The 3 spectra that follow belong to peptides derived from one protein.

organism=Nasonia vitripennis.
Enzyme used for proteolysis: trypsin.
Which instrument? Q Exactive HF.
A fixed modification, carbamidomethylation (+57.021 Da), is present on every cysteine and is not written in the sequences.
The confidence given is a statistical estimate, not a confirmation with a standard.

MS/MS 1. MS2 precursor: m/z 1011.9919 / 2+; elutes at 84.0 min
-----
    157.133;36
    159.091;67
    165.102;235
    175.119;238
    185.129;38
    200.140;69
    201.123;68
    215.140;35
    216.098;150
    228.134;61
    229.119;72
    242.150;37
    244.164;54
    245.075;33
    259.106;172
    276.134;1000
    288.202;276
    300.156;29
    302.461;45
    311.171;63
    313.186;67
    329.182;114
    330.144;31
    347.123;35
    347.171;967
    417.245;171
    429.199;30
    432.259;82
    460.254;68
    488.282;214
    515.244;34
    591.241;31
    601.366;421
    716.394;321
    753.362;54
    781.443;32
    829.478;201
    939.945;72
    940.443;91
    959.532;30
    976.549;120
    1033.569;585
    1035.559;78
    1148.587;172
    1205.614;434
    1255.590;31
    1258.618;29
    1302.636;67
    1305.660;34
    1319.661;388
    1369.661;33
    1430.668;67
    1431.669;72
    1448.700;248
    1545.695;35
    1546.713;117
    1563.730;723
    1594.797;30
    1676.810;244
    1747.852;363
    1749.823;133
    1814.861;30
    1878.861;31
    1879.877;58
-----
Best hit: FQAIDENGDGFIDLAELR (99%)
Peaks accounted for:
m/z 157.133: int AI-CO
m/z 175.119: y1
m/z 185.129: int AI
m/z 201.123: int ID-CO
m/z 229.119: int ID
m/z 245.075: int DE
m/z 259.106: b2-NH3
m/z 276.134: b2
m/z 288.202: y2
m/z 300.156: int AID
m/z 313.186: int QAI
m/z 330.144: b3-NH3
m/z 347.171: b3
m/z 417.245: y3
m/z 429.199: int AIDE
m/z 432.259: a4
m/z 460.254: b4
m/z 488.282: y4
m/z 601.366: y5
m/z 716.394: y6
m/z 829.478: y7
m/z 976.549: y8
m/z 1033.569: y9
m/z 1148.587: y10
m/z 1205.614: y11
m/z 1302.636: y12-NH3
m/z 1319.661: y12
m/z 1431.669: y13-NH3
m/z 1448.700: y13
m/z 1546.713: y14-NH3
m/z 1563.730: y14
m/z 1676.810: y15
m/z 1747.852: y16

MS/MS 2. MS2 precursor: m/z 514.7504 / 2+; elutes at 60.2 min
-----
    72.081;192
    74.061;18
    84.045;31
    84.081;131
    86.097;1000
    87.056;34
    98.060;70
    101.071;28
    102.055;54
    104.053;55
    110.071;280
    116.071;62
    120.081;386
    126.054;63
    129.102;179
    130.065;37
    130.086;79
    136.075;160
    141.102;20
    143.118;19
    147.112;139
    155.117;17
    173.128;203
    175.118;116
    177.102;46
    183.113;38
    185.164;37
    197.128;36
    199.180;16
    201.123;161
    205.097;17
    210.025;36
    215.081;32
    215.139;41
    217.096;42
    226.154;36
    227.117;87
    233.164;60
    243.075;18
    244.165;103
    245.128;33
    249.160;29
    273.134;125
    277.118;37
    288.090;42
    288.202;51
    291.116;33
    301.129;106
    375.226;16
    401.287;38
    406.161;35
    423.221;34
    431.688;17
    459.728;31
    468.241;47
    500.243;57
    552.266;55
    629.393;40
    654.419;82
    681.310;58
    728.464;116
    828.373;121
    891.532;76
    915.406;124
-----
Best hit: LSFEEFEK (99%)
Peaks accounted for:
m/z 84.045: immonium E-H2O
m/z 84.081: immonium K-NH3
m/z 86.097: immonium L/I
m/z 102.055: immonium E
m/z 120.081: immonium F
m/z 129.102: y1-H2O
m/z 130.086: y1-NH3
m/z 147.112: y1
m/z 173.128: a2
m/z 183.113: b2-H2O
m/z 201.123: b2
m/z 277.118: int FE
m/z 406.161: int FEE
m/z 423.221: y3
m/z 552.266: y4
m/z 681.310: y5
m/z 828.373: y6
m/z 915.406: y7

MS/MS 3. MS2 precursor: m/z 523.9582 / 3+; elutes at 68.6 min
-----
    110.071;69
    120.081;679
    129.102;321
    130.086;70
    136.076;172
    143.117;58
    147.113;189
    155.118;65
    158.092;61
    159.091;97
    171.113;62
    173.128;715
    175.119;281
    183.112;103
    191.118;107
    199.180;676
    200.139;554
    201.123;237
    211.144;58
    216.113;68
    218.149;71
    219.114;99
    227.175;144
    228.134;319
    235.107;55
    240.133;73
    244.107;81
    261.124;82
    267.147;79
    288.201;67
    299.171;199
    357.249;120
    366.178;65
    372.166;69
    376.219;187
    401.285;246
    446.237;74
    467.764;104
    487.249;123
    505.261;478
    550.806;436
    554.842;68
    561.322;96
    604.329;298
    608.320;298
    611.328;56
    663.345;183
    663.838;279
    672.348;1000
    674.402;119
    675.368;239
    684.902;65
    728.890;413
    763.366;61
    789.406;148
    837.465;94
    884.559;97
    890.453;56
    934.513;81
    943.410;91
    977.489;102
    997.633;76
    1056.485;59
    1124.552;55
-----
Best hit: LLQDGERIEDLLR (99%)
Peaks accounted for:
m/z 158.092: y1-NH3
m/z 175.119: y1
m/z 199.180: a2
m/z 227.175: b2
m/z 288.201: y2
m/z 401.285: y3
m/z 550.806: y9²⁺
m/z 608.320: y10²⁺
m/z 663.345: y11-H2O²⁺
m/z 663.838: y11-NH3²⁺
m/z 672.348: y11²⁺
m/z 728.890: y12²⁺
Likely interfering peptide: NLAFFSTNAVEGTAK [z=3] - y1 147.113, y2 218.149, b2 228.134, b3 299.171, y4 376.219, b4 446.237, y5 505.261, y6 604.329, y7 675.368, y8 789.406, y9 890.453, y10 977.489, y11 1124.552

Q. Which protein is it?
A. Plastin-2 (A0A7M7H9A6).

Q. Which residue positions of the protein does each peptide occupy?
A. FQAIDENGDGFIDLAELR (15-32), LSFEEFEK (66-73), LLQDGERIEDLLR (248-260).

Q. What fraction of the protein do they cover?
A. Coverage 6% (39/640 residues).